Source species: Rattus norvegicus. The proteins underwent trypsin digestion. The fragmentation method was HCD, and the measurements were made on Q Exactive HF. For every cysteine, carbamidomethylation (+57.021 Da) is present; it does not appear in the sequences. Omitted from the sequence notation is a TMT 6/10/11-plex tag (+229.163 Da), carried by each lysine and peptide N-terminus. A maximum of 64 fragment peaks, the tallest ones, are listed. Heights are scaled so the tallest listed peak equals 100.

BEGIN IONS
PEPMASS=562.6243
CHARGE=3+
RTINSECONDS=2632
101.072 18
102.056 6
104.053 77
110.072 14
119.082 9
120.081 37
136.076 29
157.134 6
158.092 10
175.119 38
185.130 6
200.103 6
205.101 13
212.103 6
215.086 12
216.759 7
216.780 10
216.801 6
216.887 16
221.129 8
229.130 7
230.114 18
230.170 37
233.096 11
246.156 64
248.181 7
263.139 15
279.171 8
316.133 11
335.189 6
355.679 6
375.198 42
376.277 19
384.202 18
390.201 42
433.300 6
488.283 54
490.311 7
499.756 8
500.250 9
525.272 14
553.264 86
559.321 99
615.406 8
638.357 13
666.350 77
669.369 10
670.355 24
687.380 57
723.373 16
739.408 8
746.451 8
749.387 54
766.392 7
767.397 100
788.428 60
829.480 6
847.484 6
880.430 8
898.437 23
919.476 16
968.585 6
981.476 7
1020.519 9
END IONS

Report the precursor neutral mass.
It comes to 1684.851 Da, via (m/z − 1.00728) × 3.

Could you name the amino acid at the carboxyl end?
Arginine [R].

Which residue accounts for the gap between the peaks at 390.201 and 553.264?
The step is 163.063; tyrosine (Y) has residue mass 163.063 and matches it.

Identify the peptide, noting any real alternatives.
1. CYLTMTQALEAR, probability 0.99

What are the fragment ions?
101.072 -> Q immonium, 102.056 -> E immonium, 104.053 -> M immonium, 136.076 -> Y immonium, 157.134 -> internal AL-28, 158.092 -> y1-17, 175.119 -> y1, 185.130 -> internal AL, 200.103 -> internal QA, 205.101 -> internal TM-28, 212.103 -> internal TQ-18, 215.086 -> internal TM-18, 229.130 -> y2-17, 230.114 -> internal TQ, 230.170 -> tag ion, 233.096 -> internal TM, 246.156 -> y2, 335.189 -> y6-18(2+), 375.198 -> y3, 390.201 -> b1, 488.283 -> y4, 525.272 -> a2, 553.264 -> b2, 559.321 -> y5, 638.357 -> a3, 666.350 -> b3, 669.369 -> y6-18, 670.355 -> y6-17, 687.380 -> y6, 749.387 -> b4-18, 767.397 -> b4, 788.428 -> y7, 880.430 -> b5-18, 898.437 -> b5, 919.476 -> y8, 981.476 -> b6-18, 1020.519 -> y9

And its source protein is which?
Cytoplasmic dynein 1 heavy chain 1 (Dync1h1, P38650), residues 1886 to 1897 (not unique: other genes encoding it, 2).

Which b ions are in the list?
b1, b2, b3, b4 and b5.

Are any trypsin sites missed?
None were missed.